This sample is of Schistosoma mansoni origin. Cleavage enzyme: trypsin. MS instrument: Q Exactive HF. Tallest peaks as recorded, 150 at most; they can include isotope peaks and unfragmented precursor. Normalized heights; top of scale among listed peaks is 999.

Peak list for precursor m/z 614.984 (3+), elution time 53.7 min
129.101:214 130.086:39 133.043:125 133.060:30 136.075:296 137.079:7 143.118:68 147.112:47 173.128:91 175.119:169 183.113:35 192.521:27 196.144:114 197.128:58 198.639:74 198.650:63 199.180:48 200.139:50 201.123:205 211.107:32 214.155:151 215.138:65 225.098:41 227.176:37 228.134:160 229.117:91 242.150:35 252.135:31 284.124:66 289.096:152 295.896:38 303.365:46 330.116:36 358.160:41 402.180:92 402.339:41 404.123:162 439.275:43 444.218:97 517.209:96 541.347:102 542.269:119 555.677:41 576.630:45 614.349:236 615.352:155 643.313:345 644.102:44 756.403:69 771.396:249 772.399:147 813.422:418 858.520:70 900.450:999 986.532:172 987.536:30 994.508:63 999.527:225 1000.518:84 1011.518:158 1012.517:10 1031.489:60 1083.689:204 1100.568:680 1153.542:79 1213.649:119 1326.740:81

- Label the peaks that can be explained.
  y8 (900.45), y10 (1100.57), y7 (813.42), y5 (643.31), y9 (999.53), a2 (201.12), y1 (175.12), DC(+57.02)Q internal (404.12), C(+57.02)Q internal (289.10), QL-CO internal (214.16), C(cam) immonium (133.04), y11 (1213.65), y4 (542.27), b4 (517.21), C(+57.02)QL internal (402.18), b2 (229.12), y12 (1326.74), y6 (756.40), LT internal (215.14), LT-H2O internal (197.13), LL-CO internal (199.18), LL internal (227.18), QL internal (242.15), b2-H2O (211.11)

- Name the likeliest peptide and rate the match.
  1) IDC(+57.02)QLLTVSGLTTHER - near certain

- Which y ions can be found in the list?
  y1, y4, y5, y6, y7, y8, y9, y10, y11 and y12.

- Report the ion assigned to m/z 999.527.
  The signal at m/z 999.527 is annotated y9: the last 9 residues (VSGLTTHER), charge 1+.